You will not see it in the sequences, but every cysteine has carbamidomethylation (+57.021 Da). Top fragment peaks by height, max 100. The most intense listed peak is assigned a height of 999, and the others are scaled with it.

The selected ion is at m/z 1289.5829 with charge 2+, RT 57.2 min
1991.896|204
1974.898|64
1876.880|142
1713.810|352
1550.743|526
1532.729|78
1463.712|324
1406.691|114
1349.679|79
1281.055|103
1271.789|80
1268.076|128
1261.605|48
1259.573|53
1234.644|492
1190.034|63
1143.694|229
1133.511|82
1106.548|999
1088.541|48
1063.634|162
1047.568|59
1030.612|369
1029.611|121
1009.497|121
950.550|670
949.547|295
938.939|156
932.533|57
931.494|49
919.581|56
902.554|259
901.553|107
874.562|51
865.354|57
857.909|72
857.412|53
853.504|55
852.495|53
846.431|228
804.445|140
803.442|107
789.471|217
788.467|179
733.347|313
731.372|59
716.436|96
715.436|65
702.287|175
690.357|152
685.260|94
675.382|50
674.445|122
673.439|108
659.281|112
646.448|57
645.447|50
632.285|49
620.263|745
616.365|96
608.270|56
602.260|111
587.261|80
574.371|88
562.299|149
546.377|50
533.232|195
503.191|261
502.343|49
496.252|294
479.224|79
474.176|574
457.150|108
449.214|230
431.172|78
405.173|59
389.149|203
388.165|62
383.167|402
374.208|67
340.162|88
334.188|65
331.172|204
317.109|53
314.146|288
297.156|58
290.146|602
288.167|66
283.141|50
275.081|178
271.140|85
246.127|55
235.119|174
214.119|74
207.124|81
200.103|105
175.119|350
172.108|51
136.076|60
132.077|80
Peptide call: (carb)-GVNCIDYYSGGDKPYLISGADDR (confident)
Molecular formula: C110H164N30O40S | Error: +2.7 ppm | Taxon: Homo sapiens | Precursor neutral mass: 2577.151 Da
Annotation: immonium Y 136.076, a2 172.108, y1 175.119, b2 200.103, internal-VN 214.119, internal-NC 275.081, y2 290.146, b3 314.146, internal-SGGD 317.109, internal-PYL 374.208, internal-NCI 388.165, internal-CID 389.149, y3 405.173, b4-NH3 457.150, b4 474.176, internal-NCID 503.191, y5 533.232, b5 587.261, y6 620.263, b6-NH3 685.260, b6 702.287, y7 733.347, y8 846.431, y16 2+ 857.412, y16 2+ isotope 857.909, b7 865.354, y17 2+ 938.939, y9 1009.497, y10-H2O 1088.541, y10 1106.548, y21 2+ 1190.034, y11 1234.644, y12 1349.679, y13 1406.691, y14 1463.712, y15-H2O 1532.729, y15 1550.743, y16 1713.810, y17 1876.880, y18 1991.896

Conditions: Derived from Homo sapiens. Proteolysis: trypsin. Fragmentation = HCD.